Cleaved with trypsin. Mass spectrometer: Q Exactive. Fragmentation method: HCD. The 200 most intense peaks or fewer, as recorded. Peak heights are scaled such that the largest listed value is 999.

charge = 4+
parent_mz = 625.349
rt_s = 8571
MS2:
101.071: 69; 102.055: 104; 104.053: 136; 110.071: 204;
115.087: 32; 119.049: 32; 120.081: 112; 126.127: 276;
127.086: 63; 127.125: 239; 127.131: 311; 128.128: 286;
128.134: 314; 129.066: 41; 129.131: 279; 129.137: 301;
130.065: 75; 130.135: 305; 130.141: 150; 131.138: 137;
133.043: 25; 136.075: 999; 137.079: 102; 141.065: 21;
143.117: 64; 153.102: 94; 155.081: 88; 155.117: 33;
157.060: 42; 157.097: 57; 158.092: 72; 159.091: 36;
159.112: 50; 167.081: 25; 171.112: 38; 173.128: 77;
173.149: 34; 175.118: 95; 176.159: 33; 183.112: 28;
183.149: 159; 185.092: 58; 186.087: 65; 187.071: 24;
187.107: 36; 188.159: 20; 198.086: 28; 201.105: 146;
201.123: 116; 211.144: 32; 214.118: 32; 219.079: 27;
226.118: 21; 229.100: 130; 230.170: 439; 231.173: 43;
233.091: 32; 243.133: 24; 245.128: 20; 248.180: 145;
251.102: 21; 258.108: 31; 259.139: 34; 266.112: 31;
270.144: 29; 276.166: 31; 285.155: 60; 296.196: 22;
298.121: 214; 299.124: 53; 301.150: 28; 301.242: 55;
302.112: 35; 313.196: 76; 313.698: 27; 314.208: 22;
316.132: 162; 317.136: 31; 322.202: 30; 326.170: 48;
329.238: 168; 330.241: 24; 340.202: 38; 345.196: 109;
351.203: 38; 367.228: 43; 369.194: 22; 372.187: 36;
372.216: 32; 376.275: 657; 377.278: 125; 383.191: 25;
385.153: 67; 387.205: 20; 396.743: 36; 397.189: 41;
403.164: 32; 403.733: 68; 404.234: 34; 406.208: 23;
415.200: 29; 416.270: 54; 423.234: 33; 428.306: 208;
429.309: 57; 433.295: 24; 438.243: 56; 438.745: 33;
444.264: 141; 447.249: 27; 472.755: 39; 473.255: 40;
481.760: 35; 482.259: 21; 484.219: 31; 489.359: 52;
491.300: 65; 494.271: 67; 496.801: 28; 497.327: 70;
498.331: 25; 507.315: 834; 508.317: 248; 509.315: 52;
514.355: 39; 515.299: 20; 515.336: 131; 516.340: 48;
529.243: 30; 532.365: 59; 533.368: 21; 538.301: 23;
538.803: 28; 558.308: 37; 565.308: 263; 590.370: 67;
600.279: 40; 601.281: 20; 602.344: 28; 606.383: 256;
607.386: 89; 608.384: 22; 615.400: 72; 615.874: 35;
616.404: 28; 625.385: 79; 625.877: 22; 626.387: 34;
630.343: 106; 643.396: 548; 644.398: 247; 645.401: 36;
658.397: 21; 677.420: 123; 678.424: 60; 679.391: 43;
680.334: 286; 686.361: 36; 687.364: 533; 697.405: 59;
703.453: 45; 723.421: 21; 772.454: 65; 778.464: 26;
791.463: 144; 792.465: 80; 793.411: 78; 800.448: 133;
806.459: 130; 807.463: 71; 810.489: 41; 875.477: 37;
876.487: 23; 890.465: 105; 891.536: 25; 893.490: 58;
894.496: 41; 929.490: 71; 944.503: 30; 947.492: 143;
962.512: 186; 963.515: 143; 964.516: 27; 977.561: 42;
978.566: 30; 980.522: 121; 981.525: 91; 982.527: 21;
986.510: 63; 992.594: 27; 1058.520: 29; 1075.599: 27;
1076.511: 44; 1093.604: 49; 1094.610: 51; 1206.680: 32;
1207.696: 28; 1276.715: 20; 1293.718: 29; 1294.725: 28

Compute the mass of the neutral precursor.
Subtract 1.00728 from the m/z and multiply the result by 4: 2497.367 Da.

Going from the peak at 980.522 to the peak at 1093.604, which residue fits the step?
Taking the difference yields 113.082, in agreement with leucine or isoleucine (L/I), residue mass 113.084.

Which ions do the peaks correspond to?
376.28: y1, 507.32: y2, 606.38: y3, 677.42: y4, 791.46: y5, 977.56: y7, 329.24: b1, 428.31: b2, 515.34: b3, 643.40: b4, 806.46: b5, 893.49: b6, 980.52: b7, 1093.60: b8, 1206.68: b9, 1293.72: b10, 497.33: b3-H2O, 875.48: b6-H2O, 962.51: b7-H2O, 1075.60: b8-H2O, 301.24: a1, 615.40: a4, 778.46: a5, 143.12: internal AV-CO, 157.10: internal SP-CO, 158.09: internal NA-CO, 159.11: internal VS-CO, 167.08: internal SP-H2O, 171.11: internal AV, 173.13: internal SL-CO, 183.11: internal SL-H2O, 185.09: internal SP, 186.09: internal NA, 187.11: internal VS, 201.11: internal PM-CO, 201.12: internal SL, 214.12: internal VN, 219.08: internal MS, 229.10: internal PM, 233.09: internal YS-H2O, 251.10: internal YS, 285.16: internal VNA, 296.20: internal SLL-H2O, 298.12: internal SPM-H2O, 301.15: internal SVN, 314.21: internal SLL, 316.13: internal SPM, 372.19: internal SVNA, 403.16: internal SPMS, 415.20: internal PMSV, 529.24: internal PMSVN, 600.28: internal PMSVNA, 101.07: immonium Q, 104.05: immonium M, 136.08: immonium Y, 230.17: intact tag, 126.13: reporter, 127.13: reporter, 127.13: reporter, 128.13: reporter, 128.13: reporter, 129.13: reporter, 129.14: reporter, 130.14: reporter, 130.14: reporter, 131.14: reporter, 137.08: immonium Y iso1, 231.17: intact tag iso1, 299.12: internal SPM-H2O iso1, 317.14: internal SPM iso1, 330.24: b1 iso1, 377.28: y1 iso1, 429.31: b2 iso1, 498.33: b3-H2O iso1, 508.32: y2 iso1, 509.32: y2 iso2, 516.34: b3 iso1, 601.28: internal PMSVNA iso1, 607.39: y3 iso1, 608.38: y3 iso2, 616.40: a4 iso1, 644.40: b4 iso1, 645.40: b4 iso2, 678.42: y4 iso1, 792.47: y5 iso1, 807.46: b5 iso1, 876.49: b6-H2O iso1, 894.50: b6 iso1, 963.52: b7-H2O iso1, 964.52: b7-H2O iso2, 978.57: y7 iso1, 981.53: b7 iso1, 982.53: b7 iso2, 1094.61: b8 iso1, 1294.73: b10 iso1

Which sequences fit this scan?
(tmt)-VVSQYSSLLSPMSVNAVMK(tmt) (prob. 99%)

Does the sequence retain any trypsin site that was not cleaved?
Zero.

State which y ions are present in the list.
y1, y2, y3, y4, y5 and y7.